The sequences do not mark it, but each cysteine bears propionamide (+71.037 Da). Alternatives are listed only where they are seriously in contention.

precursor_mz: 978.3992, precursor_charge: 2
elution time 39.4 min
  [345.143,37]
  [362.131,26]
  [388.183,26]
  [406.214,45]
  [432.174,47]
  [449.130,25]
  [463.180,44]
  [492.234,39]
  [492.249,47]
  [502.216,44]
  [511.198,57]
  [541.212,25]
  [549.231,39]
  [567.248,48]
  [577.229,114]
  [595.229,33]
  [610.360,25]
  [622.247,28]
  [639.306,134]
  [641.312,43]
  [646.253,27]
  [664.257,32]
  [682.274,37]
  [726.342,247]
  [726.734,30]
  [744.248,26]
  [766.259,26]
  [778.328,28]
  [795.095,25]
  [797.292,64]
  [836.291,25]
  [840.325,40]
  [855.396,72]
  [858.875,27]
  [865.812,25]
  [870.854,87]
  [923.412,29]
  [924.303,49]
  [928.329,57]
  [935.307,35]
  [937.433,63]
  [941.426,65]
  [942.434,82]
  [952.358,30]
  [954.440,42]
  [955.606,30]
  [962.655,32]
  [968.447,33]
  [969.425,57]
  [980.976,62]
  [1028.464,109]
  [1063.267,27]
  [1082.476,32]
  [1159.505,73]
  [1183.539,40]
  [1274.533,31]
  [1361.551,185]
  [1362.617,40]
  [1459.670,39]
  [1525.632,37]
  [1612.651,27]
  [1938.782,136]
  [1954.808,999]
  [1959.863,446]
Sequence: SQESYSDMSSQSFSETR, 99%
Modified residues: none
Chemical formula: C78H118N22O35S
Calculated monoisotopic mass: 1954.7851 Da
Explained intensity: 31%
Protein: Prickle-like protein 2 (PRICKLE2, Q7Z3G6)
Assignments: {"y4": 492.23, "y5": 639.31, "y6": 726.34, "y8": 941.43, "y9": 1028.46, "y10": 1159.51, "y11": 1274.53, "y12": 1361.55, "y15^2+": 870.85, "b3": 345.14, "b4": 432.17, "b5": 595.23, "b6": 682.27, "b7": 797.29, "b8": 928.33, "y3-17": 388.18, "y8-18": 923.41, "b5-18": 577.23, "b6-18": 664.26}

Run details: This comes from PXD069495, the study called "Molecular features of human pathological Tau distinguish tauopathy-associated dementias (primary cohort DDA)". The sample analysed here came from Homo sapiens. Recorded for this sample: material: cerebral cortex; clinical group: chronic traumatic encephalopathy; extract: sarkosyl-insoluble fraction. Peptides were produced with trypsin as the protease. The experiment used timsTOF Pro as its mass spectrometer.